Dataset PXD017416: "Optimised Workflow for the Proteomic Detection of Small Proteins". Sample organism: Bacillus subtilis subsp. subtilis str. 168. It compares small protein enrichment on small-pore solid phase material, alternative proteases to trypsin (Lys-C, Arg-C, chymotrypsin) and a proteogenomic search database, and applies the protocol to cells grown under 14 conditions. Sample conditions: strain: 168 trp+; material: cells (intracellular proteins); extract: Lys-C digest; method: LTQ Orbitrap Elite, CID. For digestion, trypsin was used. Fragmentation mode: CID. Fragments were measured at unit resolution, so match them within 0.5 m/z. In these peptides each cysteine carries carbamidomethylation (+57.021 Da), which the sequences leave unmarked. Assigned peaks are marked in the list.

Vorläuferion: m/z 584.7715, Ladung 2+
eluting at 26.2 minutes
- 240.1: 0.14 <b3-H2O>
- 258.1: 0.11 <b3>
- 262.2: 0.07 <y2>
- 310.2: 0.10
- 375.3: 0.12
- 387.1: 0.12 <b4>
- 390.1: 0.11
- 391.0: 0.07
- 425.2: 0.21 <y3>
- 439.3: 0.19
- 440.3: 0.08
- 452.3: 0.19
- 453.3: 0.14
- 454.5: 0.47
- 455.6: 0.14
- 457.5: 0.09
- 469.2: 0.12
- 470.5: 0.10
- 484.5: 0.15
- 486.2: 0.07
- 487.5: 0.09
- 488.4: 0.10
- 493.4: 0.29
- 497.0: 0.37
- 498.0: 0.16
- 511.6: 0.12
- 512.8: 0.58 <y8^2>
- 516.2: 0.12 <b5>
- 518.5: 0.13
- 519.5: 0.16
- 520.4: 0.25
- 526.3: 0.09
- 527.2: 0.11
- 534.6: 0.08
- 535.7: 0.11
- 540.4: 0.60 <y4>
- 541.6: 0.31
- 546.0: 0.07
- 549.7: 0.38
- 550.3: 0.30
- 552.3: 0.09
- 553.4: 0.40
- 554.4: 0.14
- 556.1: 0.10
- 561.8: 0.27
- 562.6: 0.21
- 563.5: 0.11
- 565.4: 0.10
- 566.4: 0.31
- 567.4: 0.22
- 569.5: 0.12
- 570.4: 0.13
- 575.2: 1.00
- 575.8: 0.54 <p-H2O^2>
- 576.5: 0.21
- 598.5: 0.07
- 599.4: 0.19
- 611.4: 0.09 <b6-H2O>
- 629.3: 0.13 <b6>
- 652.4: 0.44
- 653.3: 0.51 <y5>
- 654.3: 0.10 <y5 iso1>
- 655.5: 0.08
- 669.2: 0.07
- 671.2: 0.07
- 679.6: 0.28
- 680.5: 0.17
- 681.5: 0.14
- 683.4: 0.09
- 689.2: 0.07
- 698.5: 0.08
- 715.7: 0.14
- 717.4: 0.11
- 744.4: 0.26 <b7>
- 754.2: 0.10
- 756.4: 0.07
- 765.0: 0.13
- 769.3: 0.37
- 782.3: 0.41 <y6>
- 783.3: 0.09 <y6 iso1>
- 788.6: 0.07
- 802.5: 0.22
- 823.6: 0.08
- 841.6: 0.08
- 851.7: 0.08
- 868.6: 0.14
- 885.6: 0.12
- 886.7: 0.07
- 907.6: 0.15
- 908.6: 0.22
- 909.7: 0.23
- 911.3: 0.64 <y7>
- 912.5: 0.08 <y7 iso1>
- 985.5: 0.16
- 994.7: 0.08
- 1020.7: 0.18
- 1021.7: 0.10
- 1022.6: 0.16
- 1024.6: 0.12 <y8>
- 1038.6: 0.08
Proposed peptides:
* GSIEEIDYDK (prob. 99%)
Mods: none | Molecular formula: C50H77N11O21 | Calculated monoisotopic mass: 1167.5295 Da | Precursor mass error: -0.9 ppm | Share of listed intensity explained: 27% | Backbone bonds with an ion: 7 of 9 | Protein: Transcription termination/antitermination protein NusG (nusG, Q06795) | Specificity: one end was not made by the enzyme | Order not fixed by the main ion series: G1-S2, D9-K10